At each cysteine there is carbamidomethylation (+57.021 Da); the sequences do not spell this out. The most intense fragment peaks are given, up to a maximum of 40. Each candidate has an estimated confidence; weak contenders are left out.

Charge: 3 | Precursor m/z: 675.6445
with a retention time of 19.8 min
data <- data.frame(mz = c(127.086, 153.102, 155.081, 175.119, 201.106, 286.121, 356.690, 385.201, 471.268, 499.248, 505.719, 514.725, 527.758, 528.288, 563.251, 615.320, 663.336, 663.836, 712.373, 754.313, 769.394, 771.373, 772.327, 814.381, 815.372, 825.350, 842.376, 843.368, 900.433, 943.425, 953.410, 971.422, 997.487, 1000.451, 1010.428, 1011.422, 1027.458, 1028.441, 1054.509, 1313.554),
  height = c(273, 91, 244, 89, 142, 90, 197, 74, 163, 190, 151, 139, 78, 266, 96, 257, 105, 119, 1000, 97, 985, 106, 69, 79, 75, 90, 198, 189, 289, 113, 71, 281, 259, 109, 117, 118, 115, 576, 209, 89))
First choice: Q[Deamidated]GDRGEAGAQGPMGPSGPAGAR
Certainty: favoured
Not ruled out: QGDRGEAGAQ[Deamidated]GPMGPSGPAGAR [outside chance]
These differ only in where the modification sits.
Protein: Collagen alpha-1(II) chain (COL2A1, P02458)
Location: 1085-1106
Organism: Homo sapiens
Observed mass: 2023.912 Da
Ion assignments (top candidate): 127.086 (int. GP-CO), 155.081 (int. GP), 175.119 (y1), 286.121 (int. GPM), 356.690 (y8++), 385.201 (y9++), 471.268 (y5), 499.248 (y11++), 505.719 (b11-H2O++), 514.725 (b11++), 527.758 (y12++), 528.288 (y6), 563.251 (b12++), 615.320 (y7), 712.373 (y8), 754.313 (b8-H2O), 769.394 (y9), 772.327 (b8), 825.350 (b9-H2O), 900.433 (y10), 943.425 (a10), 953.410 (b10-H2O), 971.422 (b10), 997.487 (y11), 1010.428 (b11-H2O), 1028.441 (b11), 1054.509 (y12), 1313.554 (b14)

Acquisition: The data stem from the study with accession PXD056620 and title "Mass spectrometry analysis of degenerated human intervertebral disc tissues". The specimen is from Homo sapiens. Experimental condition: material: intervertebral disc; clinical group: degenerative disc disease. Enzyme: trypsin. Tandem mass spectra were obtained on Q Exactive HF by means of HCD fragmentation.